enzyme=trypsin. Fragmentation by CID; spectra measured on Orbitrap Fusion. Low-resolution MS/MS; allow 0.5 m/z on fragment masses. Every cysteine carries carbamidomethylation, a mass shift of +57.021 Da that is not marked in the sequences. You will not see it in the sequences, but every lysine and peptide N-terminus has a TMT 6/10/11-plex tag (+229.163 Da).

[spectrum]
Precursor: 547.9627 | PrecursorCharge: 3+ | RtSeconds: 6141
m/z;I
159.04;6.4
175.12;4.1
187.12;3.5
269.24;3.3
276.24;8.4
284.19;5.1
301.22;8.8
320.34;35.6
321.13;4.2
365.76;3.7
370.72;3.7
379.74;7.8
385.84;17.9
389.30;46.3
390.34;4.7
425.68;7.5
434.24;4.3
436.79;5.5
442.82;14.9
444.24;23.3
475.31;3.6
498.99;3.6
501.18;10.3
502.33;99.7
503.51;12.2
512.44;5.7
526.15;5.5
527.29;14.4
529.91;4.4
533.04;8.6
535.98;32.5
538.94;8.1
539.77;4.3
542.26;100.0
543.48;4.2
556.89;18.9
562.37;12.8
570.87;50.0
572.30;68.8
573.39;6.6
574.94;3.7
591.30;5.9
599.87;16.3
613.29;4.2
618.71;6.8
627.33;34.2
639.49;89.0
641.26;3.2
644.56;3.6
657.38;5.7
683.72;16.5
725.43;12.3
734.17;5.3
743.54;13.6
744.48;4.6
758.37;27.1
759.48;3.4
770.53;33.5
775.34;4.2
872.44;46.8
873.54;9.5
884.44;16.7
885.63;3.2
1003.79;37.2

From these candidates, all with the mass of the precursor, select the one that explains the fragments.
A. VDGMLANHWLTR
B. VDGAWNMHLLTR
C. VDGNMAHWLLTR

Best fit: B
b and y ions matched to peaks: 12 for A, 23 for B and 12 for C.

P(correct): 99%
Fragment ions: precursor-H2O+++ = 542.26, y4 = 502.33, y5 = 639.49, b4 = 572.30, b8++ = 570.87, b6 = 872.44, y3 = 389.30, y5++ = 320.34, b9++ = 627.33, y6 = 770.53, y8++ = 535.98, b5 = 758.37, b2 = 444.24, y6++ = 385.84, y7 = 884.44, b10++ = 683.72, y10++ = 599.87, y7++ = 442.82, b11-H2O++ = 725.43, y4 13C = 503.51, b3 = 501.18, b6 13C = 873.54, a1 = 301.22, y2 = 276.24, b4 13C = 573.39, W immonium = 159.04, y11++ = 657.38, b6++ = 436.79, y3 13C = 390.34, y1 = 175.12, b5 13C = 759.48, y7 13C = 885.63